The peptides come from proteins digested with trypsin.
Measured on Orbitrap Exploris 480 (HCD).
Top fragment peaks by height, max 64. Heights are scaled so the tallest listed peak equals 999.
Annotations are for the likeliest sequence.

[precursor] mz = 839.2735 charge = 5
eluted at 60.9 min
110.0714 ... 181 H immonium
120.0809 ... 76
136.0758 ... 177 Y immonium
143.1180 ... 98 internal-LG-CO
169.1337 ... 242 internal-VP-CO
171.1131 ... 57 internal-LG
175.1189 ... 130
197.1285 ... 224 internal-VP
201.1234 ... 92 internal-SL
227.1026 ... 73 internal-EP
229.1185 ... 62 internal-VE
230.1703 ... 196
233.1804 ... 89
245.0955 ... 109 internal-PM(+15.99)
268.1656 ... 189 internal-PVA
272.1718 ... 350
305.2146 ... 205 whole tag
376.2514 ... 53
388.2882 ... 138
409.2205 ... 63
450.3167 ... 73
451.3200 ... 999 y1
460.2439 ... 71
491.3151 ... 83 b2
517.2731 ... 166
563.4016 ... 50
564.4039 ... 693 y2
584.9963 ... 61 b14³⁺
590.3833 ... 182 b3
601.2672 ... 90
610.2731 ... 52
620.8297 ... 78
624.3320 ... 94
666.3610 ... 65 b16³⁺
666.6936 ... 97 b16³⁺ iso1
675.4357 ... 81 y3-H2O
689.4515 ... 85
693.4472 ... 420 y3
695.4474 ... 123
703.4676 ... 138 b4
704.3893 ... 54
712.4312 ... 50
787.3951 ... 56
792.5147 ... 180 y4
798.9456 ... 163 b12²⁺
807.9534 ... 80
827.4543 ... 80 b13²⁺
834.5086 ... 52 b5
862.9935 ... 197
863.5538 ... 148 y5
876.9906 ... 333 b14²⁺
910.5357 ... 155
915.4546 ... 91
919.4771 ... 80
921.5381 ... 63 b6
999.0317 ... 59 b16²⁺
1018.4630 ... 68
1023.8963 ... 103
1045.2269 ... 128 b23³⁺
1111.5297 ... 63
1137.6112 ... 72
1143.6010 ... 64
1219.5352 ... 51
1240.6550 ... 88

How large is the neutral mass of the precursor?
4191.331 Da, found by subtracting 1.00728 from the m/z and multiplying the difference by 5.

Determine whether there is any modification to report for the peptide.
Affirmative: a TMTpro tag on the N-terminus, oxidation on M16, a TMTpro tag on K19 and a TMTpro tag on K30.

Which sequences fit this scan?
(+304.21)-SVVLMSHLGRPDGVPM(+15.99)PDK(+304.21)YSLEPVAVELK(+304.21), probability 0.99

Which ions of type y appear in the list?
y1, y2, y3, y4 and y5.